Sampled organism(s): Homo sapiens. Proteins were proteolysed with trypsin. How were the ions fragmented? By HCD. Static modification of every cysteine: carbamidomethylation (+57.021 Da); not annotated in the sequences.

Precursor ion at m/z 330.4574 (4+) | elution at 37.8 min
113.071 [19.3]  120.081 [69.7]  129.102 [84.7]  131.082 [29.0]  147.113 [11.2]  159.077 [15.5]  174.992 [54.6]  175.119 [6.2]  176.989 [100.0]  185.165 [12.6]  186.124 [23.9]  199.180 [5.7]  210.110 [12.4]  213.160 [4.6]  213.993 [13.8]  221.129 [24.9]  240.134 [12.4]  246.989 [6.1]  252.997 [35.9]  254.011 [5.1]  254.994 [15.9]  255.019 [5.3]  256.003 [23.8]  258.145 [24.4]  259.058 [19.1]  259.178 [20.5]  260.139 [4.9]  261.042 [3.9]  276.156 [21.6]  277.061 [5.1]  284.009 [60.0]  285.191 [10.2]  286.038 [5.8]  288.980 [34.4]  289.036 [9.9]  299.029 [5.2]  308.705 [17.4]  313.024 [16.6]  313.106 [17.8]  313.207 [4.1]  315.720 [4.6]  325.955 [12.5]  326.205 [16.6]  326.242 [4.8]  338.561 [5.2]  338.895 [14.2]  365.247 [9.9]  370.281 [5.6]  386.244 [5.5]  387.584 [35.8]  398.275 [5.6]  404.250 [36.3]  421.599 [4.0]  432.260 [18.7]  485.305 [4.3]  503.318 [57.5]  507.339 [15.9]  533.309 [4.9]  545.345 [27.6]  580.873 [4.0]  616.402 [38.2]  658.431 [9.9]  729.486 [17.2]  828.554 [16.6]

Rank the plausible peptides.
#1 GTFGKVILVKEK (0.99)

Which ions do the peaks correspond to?
147.11  y1
276.16  y2
404.25  y3
503.32  y4
616.40  y5
308.71  y5²⁺
729.49  y6
365.25  y6²⁺
828.55  y7
507.34  y9²⁺
338.56  y9³⁺
580.87  y10²⁺
387.58  y10³⁺
159.08  b2
129.10  y1-H2O
258.15  y2-H2O
386.24  y3-H2O
485.31  y4-H2O
131.08  a2
325.96  parent-H2O⁴⁺
326.21  parent-NH3⁴⁺
285.19  internal GKV
326.24  internal VIL
398.28  internal GKVI
432.26  internal FGKV
120.08  immonium F

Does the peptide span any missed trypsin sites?
2: after K5 and K10.

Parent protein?
RAC-alpha serine/threonine-protein kinase (AKT1, P31749), residues 159 to 170.